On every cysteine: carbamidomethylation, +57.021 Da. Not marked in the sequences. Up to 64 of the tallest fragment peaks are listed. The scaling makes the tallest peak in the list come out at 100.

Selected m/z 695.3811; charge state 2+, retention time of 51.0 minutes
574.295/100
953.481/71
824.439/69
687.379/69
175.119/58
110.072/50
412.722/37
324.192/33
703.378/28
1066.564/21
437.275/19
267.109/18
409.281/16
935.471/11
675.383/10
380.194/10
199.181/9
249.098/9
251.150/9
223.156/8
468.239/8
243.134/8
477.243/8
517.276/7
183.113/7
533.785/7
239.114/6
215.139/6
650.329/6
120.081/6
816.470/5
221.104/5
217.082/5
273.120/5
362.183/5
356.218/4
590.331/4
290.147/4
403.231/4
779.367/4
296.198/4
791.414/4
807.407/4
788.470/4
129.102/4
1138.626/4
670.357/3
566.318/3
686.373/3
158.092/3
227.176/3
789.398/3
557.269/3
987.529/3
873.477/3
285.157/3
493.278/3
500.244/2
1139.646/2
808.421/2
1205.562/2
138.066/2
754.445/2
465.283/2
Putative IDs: {"[-17.0265]-QVLIEHIGNLDR": "99%"}
Theoretical neutral mass: 1388.7412 Da
Error: +4.6 ppm
Bond coverage: 10 of 11
Observed mass: 1388.748 Da
Identified fragments:
  110.072 H immonium
  158.092 y1-NH3
  175.119 y1
  183.113 a2
  199.181 int. LI-CO
  215.139 int. IE-CO
  223.156 int. HI-CO
  227.176 int. LI
  239.114 int. EH-CO
  243.134 int. IE
  249.098 int. EH-H2O
  251.150 int. HI
  267.109 int. EH
  273.120 y2-NH3
  285.157 int. IGN
  290.147 y2
  296.198 a3
  324.192 b3
  356.218 int. LIE
  362.183 int. IEH-H2O
  380.194 int. IEH
  403.231 y3
  409.281 a4
  412.722 y7^2
  437.275 b4
  468.239 y8-H2O^2
  477.243 y8^2
  493.278 int. LIEH
  500.244 y4-NH3
  517.276 y4
  533.785 y9^2
  557.269 y5-NH3
  566.318 b5
  574.295 y5
  590.331 y10^2
  670.357 y6-NH3
  675.383 a6
  686.373 precursor-H2O^2
  687.379 y6
  703.378 b6
  788.470 a7
  807.407 y7-NH3
  816.470 b7
  824.439 y7
  873.477 b8
  935.471 y8-H2O
  953.481 y8
  987.529 b9
  1066.564 y9

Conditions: Derived from Homo sapiens. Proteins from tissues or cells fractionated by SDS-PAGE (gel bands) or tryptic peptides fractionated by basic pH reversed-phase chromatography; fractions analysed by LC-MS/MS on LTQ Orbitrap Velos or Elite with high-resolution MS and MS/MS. Experimental condition: clinical group: histologically normal; time: adult; material: lung; extract: basic reversed-phase peptide fractionation; method: basic reversed-phase fractionation, LTQ Orbitrap Velos; fraction: 20. Precursor fragmentation: HCD.